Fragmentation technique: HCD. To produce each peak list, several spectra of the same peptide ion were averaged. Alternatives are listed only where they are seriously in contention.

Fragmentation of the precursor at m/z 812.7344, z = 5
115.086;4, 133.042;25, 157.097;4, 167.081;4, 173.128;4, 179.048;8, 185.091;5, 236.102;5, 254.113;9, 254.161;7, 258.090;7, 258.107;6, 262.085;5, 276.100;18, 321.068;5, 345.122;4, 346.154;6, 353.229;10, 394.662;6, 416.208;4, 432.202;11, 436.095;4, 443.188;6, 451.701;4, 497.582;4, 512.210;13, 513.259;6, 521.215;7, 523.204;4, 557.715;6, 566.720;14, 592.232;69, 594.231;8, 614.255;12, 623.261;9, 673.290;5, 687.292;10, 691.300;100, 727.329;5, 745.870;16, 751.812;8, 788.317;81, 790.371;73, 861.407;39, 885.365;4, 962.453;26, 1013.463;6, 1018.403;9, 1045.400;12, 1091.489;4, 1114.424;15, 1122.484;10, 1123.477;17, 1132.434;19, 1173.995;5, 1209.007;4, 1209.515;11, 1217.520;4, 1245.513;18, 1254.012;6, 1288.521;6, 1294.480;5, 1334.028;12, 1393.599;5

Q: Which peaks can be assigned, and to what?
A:
179.048 y1 +C(cam)
276.100 y2 +P
432.202 y3 +R
592.232 y4 +C(cam)
691.300 y5 +V
346.154 y5(2+)
790.371 y6 +V
861.407 y7 +A
962.453 y8 +T
1122.484 y9 +C(cam)
1209.515 y10 +S
1393.599 y12 +PS
254.161 b2 +RP
353.229 b3 +V
513.259 b4 +C(cam)
673.290 b5 +C(cam)
788.317 b6 +D
394.662 b6(2+)
885.365 b7 +P
443.188 b7(2+)
1045.400 b8 +C(cam)
523.204 b8(2+)
1132.434 b9 +S
566.720 b9(2+)
1245.513 b10 +L
623.261 b10(2+)
687.292 b11(2+) +Q
751.812 b12(2+) +E
1018.403 b16(2+)
1123.477 b18(2+) +PI
1173.995 b19(2+) +T
1254.012 b20(2+) +C(cam)
1334.028 b21(2+) +C(cam)
258.090 y2-18
1114.424 b9-18
557.715 b9-18(2+)
614.255 b10-18(2+)
1217.520 a10
157.097 int PS-28
167.081 int PS-18
185.091 int PS
258.107 int QE
262.085 int TC(cam)
321.068 int C(cam)C(cam)
345.122 int PC(cam)S
416.208 int VC(cam)R
436.095 int C(cam)C(cam)D
133.042 Imm-C(cam)

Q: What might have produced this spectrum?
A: RPVC(cam)C(cam)DPC(cam)SLQEGC(cam)C(cam)RPITC(cam)C(cam)PSSC(cam)TAVVC(cam)RPC(cam)
Assignment confidence: 0.99

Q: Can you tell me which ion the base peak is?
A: The signal at m/z 691.300 corresponds to y5, namely the last 5 residues (VCRPC), charge 1+.

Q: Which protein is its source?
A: Keratin-associated protein 2-1 (KRTAP2-1, Q9BYU5), residues 60 to 92; it is shared, with other genes numbering 3.

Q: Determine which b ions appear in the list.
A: b2, b3, b4, b5, b6, b7, b8, b9, b10, b11, b12, b16, b18, b19, b20 and b21.

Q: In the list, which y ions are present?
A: y1, y2, y3, y4, y5, y6, y7, y8, y9, y10 and y12.